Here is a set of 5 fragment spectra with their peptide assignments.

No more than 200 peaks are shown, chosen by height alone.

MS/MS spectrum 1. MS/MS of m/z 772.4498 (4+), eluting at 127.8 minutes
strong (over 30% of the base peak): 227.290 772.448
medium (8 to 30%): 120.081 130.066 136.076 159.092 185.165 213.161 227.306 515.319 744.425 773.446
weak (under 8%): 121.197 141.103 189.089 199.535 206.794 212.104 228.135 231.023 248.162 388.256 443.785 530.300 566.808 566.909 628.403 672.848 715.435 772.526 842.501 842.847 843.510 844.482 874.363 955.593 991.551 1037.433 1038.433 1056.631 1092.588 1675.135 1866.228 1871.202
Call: VISTVPIHLSIFSPNVVNLTLVDLPGLTK (90%)
Modified residues: none
Peak labels: 120.081 is immonium F, 185.165 is a2, 213.161 is b2, 248.162 is y2, 515.319 is y5, 628.403 is y6, 842.501 is y8, 843.510 is y8 iso1, 844.482 is b16-17(2+), 955.593 is y9, 1056.631 is y10

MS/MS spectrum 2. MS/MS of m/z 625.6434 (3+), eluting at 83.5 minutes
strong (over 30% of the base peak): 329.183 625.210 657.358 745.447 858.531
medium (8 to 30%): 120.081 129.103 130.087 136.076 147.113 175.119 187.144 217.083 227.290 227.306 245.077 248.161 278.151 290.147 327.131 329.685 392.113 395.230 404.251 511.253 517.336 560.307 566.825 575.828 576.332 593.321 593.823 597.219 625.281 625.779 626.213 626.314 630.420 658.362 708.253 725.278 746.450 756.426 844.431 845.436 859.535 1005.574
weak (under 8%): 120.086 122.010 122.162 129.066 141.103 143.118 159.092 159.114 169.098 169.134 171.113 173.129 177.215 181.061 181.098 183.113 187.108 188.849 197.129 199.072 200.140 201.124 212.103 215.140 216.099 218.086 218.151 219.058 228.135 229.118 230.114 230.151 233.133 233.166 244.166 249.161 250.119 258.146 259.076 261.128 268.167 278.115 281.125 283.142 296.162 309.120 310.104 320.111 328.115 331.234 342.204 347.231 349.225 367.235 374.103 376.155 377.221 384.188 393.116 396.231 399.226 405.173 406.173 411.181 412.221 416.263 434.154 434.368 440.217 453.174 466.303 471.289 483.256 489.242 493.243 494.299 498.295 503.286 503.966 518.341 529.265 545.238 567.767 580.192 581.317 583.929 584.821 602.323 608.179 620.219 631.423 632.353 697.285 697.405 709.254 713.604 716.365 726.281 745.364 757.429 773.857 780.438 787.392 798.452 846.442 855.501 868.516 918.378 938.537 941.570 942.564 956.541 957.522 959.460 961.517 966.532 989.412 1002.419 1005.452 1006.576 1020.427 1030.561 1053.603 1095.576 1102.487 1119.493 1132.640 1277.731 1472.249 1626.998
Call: C[+45.9877]GINYQPPTVVPGGDLAK (99%)
Modified residues: methylthio (MMTS) blocking on C1
Peak labels: 122.010 is a1, 129.103 is y1-18, 130.087 is y1-17, 136.076 is immonium Y, 147.113 is y1, 200.140 is y2-18, 201.124 is y2-17, 212.103 is internal PGG, 218.151 is y2, 278.151 is internal PPT-18, 296.162 is internal PPT, 320.111 is b3, 327.131 is internal PGGD, 329.183 is y7(2+), 329.685 is y7(2+) iso1, 331.234 is y3, 395.230 is internal PPTV, 396.231 is internal PPTV iso1, 406.173 is internal NYQ, 434.154 is b4, 440.217 is internal PGGDL, 494.299 is internal PPTVV, 503.286 is y5, 511.253 is internal PGGDLA, 560.307 is y6, 566.825 is y12-18(2+), 575.828 is y12(2+), 576.332 is y12(2+) iso1, 580.192 is b5-17, 597.219 is b5, 657.358 is y7, 658.362 is y7 iso1, 697.285 is a6, 708.253 is b6-17, 709.254 is b6-17 iso1, 725.278 is b6, 726.281 is b6 iso1, 756.426 is y8, 757.429 is y8 iso1, 855.501 is y9, 938.537 is y10-18, 956.541 is y10, 1002.419 is b9-18, 1020.427 is b9, 1053.603 is y11, 1119.493 is b10, 1132.640 is y12-18

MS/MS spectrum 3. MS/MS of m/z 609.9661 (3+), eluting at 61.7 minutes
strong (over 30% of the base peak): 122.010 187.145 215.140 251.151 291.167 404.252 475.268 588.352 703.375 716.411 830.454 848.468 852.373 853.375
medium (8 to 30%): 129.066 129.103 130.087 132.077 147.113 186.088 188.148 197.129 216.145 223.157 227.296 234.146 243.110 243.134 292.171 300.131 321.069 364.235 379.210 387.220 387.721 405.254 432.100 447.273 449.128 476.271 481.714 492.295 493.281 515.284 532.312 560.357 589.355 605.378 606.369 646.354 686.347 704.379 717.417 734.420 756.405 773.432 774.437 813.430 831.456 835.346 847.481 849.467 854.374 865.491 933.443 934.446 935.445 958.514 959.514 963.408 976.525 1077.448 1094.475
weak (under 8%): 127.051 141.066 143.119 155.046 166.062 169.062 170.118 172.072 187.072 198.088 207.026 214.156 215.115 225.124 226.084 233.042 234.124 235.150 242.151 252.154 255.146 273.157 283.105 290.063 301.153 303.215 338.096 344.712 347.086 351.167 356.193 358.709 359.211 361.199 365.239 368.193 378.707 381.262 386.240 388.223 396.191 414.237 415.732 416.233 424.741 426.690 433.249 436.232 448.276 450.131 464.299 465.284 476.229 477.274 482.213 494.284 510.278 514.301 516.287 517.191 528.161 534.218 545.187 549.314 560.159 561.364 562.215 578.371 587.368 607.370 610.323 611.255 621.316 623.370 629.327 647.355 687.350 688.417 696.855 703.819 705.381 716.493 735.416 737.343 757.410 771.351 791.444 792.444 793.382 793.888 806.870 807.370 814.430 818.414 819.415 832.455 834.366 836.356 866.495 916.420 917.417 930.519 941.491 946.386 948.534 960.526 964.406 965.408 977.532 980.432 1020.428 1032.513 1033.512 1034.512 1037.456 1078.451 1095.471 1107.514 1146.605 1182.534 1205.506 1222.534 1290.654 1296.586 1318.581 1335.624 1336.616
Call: EILHIQGGQC[+45.9877]GNQIGSK (99%)
Modified residues: methylthio (MMTS) blocking on C10
Peak labels: 129.103 is y1-18, 130.087 is y1-17, 147.113 is y1, 172.072 is internal GN, 186.088 is internal QG, 207.026 is internal C[+45.9877]G, 214.156 is internal IQ-28, 215.115 is internal NQ-28, 215.140 is a2, 216.145 is a2 iso1, 223.157 is internal LH-28, 225.124 is b2-18, 234.146 is y2, 235.150 is y2 iso1, 242.151 is internal IQ, 243.110 is internal NQ, 243.134 is b2, 251.151 is internal LH, 252.154 is internal LH iso1, 273.157 is y3-18, 291.167 is y3, 292.171 is y3 iso1, 300.131 is internal GNQ, 321.069 is internal C[+45.9877]GN, 356.193 is internal NQI, 358.709 is b6-18(2+), 359.211 is b6-18(2+) iso1, 364.235 is internal ILH, 365.239 is internal ILH iso1, 379.210 is internal HIQ, 386.240 is y4-18, 404.252 is y4, 405.254 is y4 iso1, 415.732 is b8-18(2+), 416.233 is b8-18(2+) iso1, 424.741 is b8(2+), 426.690 is y8(2+), 436.232 is internal HIQG, 449.128 is internal QC[+45.9877]GN, 450.131 is internal QC[+45.9877]GN iso1, 465.284 is a4, 475.268 is b4-18, 476.271 is b4-18 iso1, 477.274 is b4-18 iso2, 481.714 is y9-18(2+), 482.213 is y9-18(2+) iso1, 492.295 is internal LHIQ, 493.281 is b4, 494.284 is b4 iso1, 514.301 is y5-18, 515.284 is y5-17, 516.287 is y5-17 iso1, 532.312 is y5, 578.371 is a5, 588.352 is b5-18, 589.355 is b5-18 iso1, 606.369 is b5, 607.370 is b5 iso1, 629.327 is y6-17, 646.354 is y6, 647.355 is y6 iso1, 686.347 is y7-17, 687.350 is y7-17 iso1, 703.375 is y7, 703.819 is b13-18(2+), 704.379 is y7 iso1, 705.381 is y7 iso2, 716.411 is b6-18, 717.417 is b6-18 iso1, 734.420 is b6, 773.432 is b7-18, 774.437 is b7-18 iso1, 791.444 is b7, 792.444 is b7 iso1, 793.382 is y15(2+), 793.888 is y15(2+) iso1, 830.454 is b8-18, 831.456 is b8-18 iso1, 832.455 is b8-18 iso2, 834.366 is y8-18, 835.346 is y8-17, 836.356 is y8-17 iso1, 848.468 is b8, 849.467 is b8 iso1, 852.373 is y8, 853.375 is y8 iso1, 854.374 is y8 iso2, 948.534 is a9, 958.514 is b9-18, 959.514 is b9-18 iso1, 960.526 is b9-18 iso2, 963.408 is y9-17, 964.406 is y9-17 iso1, 965.408 is y9-17 iso2, 976.525 is b9, 977.532 is b9 iso1, 980.432 is y9, 1020.428 is y10-17, 1037.456 is y10, 1077.448 is y11-17, 1078.451 is y11-17 iso1, 1094.475 is y11, 1095.471 is y11 iso1, 1107.514 is b10-18, 1182.534 is b11, 1205.506 is y12-17, 1222.534 is y12, 1296.586 is b12, 1318.581 is y13-17, 1335.624 is y13, 1336.616 is y13 iso1

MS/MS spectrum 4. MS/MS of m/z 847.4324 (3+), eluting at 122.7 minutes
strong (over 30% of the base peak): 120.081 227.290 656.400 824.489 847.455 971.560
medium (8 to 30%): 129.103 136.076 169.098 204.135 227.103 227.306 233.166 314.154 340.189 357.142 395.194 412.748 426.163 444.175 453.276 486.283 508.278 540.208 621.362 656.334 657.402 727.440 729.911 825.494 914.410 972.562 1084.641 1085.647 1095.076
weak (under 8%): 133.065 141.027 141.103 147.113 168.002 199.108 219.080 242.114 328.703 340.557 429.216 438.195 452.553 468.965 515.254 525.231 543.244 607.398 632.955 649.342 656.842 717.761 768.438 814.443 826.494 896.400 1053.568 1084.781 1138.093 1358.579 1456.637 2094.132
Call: MSIASFYNPGSDSVIFPAPELIGK (90%)
Modified residues: none
Taxon: Arabidopsis thaliana
Peak labels: 120.081 is immonium F, 129.103 is y1-18, 136.076 is immonium Y, 141.103 is internal PA-28, 147.113 is y1, 169.098 is internal PA, 199.108 is internal PE-28, 204.135 is y2, 219.080 is b2, 227.103 is internal PE, 242.114 is internal PGS, 314.154 is b3-18, 328.703 is y6(2+), 340.189 is internal PEL, 357.142 is internal PGSD, 395.194 is internal PAPE, 412.748 is y8(2+), 444.175 is internal PGSDS, 486.283 is y9(2+), 508.278 is internal PAPEL, 543.244 is internal PGSDSV, 621.362 is internal PAPELI, 656.400 is y6, 657.402 is y6 iso1, 727.440 is y7, 824.489 is y8, 825.494 is y8 iso1, 826.494 is y8 iso2, 896.400 is b8-18, 914.410 is b8, 971.560 is y9, 972.562 is y9 iso1, 1084.641 is y10, 1085.647 is y10 iso1, 1456.637 is b14

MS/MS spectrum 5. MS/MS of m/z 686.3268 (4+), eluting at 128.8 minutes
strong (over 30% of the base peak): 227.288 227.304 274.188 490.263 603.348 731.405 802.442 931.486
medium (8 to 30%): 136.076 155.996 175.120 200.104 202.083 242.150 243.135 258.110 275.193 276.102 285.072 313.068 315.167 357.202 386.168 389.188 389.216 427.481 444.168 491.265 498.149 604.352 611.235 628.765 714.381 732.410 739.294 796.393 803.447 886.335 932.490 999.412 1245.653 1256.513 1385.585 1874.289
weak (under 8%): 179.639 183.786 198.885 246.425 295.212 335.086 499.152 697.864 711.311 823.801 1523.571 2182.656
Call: YC[+45.9877]GQLQM[+15.9949]IQEQISNLEAQITDVR (99%)
Modified residues: methylthio (MMTS) blocking on C2 and oxidation on M7
Taxon: Homo sapiens
Peak labels: 136.076 is immonium Y, 175.120 is y1, 200.104 is internal AQ, 202.083 is internal SN, 242.150 is internal QL, 243.135 is internal LE, 258.110 is internal QE, 274.188 is y2, 275.193 is y2 iso1, 276.102 is internal QM[+15.9949], 285.072 is a2, 313.068 is b2, 315.167 is internal ISN, 335.086 is internal C[+45.9877]GQ, 357.202 is y6-18(2+), 386.168 is internal QEQ, 389.188 is internal LQM[+15.9949], 389.216 is y3, 490.263 is y4, 491.265 is y4 iso1, 498.149 is b4, 499.152 is b4 iso1, 603.348 is y5, 604.352 is y5 iso1, 611.235 is b5, 714.381 is y6-17, 731.405 is y6, 732.410 is y6 iso1, 739.294 is b6, 802.442 is y7, 803.447 is y7 iso1, 886.335 is b7, 931.486 is y8, 932.490 is y8 iso1, 999.412 is b8, 1245.653 is y11, 1256.513 is b10

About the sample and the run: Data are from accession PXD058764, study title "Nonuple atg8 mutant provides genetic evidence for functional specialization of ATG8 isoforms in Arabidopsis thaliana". Material from Arabidopsis thaliana was analysed. Protease for the digest: trypsin. Spectra from Orbitrap Exploris 480, fragmentation method HCD.